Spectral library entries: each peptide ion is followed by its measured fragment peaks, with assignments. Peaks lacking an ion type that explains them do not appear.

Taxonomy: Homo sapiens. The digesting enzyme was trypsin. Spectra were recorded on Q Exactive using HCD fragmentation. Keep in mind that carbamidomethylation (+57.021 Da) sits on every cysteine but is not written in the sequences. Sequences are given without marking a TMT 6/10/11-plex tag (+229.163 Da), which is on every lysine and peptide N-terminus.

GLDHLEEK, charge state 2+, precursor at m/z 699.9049
110.0718	27	imm(H)
230.1708	97	cleaved tag
287.1929	10	b1
372.2819	12	a2
376.2763	61	y1
400.2784	10	b2
505.3199	46	y2
515.3041	100	b3
624.3684	7	a4
634.3613	27	y3
652.3652	24	b4
690.9049	13	p-H2O 2+
691.3960	9	p-NH3 2+
747.4460	28	y4
765.4531	13	b5
884.5065	45	y5
894.4911	17	b6
999.5362	13	y6
1023.5323	13	b7
Match probability: 99%

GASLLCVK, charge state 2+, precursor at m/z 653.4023
230.1706	100	cleaved tag
287.1920	12	b1
330.2347	9	a2
358.2291	9	b2
376.2766	38	y1
445.2615	18	b3
475.3461	10	y2
530.3521	12	a4
558.3465	25	b4
635.3762	18	y3
671.4309	20	b5
748.4606	12	y4
803.4649	7	a6
831.4612	19	b6
Match probability: 99%